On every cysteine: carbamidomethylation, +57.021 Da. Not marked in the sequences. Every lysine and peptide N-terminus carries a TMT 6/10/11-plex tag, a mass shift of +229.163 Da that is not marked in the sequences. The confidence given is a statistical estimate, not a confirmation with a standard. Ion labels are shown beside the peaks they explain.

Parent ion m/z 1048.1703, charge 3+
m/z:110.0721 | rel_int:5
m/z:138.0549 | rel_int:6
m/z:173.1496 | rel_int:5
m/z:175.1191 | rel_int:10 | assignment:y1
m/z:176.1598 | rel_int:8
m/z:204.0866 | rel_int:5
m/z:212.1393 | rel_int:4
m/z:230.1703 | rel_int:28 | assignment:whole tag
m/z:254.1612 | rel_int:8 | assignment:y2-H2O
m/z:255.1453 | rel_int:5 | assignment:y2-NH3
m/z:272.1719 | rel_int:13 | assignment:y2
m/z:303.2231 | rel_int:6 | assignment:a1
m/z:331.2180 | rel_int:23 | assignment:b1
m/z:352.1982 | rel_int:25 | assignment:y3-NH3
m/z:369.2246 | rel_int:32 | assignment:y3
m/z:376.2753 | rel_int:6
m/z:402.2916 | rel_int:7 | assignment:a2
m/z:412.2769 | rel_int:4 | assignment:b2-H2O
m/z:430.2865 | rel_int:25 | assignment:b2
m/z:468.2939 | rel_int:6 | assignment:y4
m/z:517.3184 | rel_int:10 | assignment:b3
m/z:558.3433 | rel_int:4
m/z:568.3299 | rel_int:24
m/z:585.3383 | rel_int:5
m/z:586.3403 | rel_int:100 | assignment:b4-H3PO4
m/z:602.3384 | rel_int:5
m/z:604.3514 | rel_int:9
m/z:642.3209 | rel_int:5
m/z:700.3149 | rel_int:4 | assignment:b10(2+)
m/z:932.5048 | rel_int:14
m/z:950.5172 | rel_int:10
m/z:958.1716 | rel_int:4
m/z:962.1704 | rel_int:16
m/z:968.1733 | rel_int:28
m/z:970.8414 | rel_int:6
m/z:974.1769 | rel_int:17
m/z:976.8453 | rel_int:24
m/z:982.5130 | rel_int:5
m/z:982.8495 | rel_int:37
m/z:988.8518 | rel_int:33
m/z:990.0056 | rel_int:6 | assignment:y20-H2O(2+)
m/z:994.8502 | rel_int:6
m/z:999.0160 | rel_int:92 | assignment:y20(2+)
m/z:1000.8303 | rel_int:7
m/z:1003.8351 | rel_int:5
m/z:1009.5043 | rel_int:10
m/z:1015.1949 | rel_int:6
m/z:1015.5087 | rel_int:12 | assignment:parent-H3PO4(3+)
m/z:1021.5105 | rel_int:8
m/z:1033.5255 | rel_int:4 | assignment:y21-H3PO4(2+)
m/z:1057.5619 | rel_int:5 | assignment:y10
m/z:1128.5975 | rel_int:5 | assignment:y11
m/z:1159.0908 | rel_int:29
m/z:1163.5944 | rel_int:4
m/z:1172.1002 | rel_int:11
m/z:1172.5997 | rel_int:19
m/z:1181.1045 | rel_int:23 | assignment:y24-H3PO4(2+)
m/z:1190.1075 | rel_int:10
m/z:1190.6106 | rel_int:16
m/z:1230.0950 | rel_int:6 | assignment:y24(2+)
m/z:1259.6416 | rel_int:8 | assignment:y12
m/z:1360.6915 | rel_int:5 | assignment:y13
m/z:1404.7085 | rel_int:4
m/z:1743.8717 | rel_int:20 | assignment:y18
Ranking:
1. TVSS(ph)PPTS(ph)PRPGSAATMASSTSNIVPPR (prob. 95%)
Modified residues: phosphorylation on S4 and phosphorylation on S8 | Formula: C123[13C]4H215N36[15N]O49P2S | Error: +3.8 ppm | Measured neutral mass: 3141.489 Da | Order not fixed by the main ion series: P5-S8, P9-R10, P11-A15, S19-I24

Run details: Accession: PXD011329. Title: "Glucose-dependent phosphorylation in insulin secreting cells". Species: Rattus norvegicus. Recorded for this sample: strain: INS-1E; material: cell lysate; medium: Krebs-Ringer bicarbonate HEPES buffer; extract: TiO2 phosphopeptide-enriched; multiplexed conditions: high glucose 16.7 mM and low glucose 2.5 mM at 5, 30 and 60 min. Protease used: trypsin. MS/MS acquired on LTQ Orbitrap Elite.